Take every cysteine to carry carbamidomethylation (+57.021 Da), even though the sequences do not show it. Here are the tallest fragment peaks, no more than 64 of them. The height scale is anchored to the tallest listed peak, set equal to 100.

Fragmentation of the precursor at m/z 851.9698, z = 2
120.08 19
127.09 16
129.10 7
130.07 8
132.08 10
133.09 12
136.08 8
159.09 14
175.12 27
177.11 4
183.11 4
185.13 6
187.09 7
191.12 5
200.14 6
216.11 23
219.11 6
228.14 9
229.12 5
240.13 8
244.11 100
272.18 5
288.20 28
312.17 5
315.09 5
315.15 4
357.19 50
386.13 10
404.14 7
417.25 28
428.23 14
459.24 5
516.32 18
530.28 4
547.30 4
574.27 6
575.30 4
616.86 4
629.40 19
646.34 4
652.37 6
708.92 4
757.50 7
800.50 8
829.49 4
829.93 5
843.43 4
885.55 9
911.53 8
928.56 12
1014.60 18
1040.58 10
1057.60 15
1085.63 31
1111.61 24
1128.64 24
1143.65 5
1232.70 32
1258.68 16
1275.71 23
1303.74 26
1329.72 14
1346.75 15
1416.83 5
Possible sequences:
1) GWLAFAEQK(carb)LVELR, 90%
Mods: carbamylation on K9
Elemental formula: C79H123N21O21
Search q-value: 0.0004
Protein: 5-methyltetrahydropteroyltriglutamate--homocysteine methyltransferase (metE, A0A0S4KPR4)
Taxon: Candidatus Nitrospira
Observed mass: 1701.925 Da
Order not shown by the fragments: G1-W2
Annotation:
* 244.11 = b2
* 357.19 = b3
* 288.20 = y2
* 417.25 = y3
* 175.12 = y1
* 1111.61 = y9-17
* 1128.64 = y9
* 1275.71 = y10
* 216.11 = a2
* 120.08 = imm. F
* 629.40 = y5
* 516.32 = y4
* 1258.68 = y10-17
* 1346.75 = y11
* 1057.60 = y8
* 159.09 = imm. W
* 1329.72 = y11-17
* 428.23 = b4
* 928.56 = y7
* 1040.58 = y8-17
* 800.50 = y6
* 911.53 = y7-17
* 219.11 = internal AF
* 185.13 = internal LA
* 191.12 = internal AF-28
* 229.12 = internal VE
* 547.30 = a5
* 575.30 = b5
* 646.34 = b6

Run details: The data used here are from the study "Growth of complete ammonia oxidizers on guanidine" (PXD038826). Organism of origin: Candidatus Nitrospira inopinata. The enzyme used for digestion was trypsin. The measurements used Q Exactive HF as the mass spectrometer and HCD for fragmentation.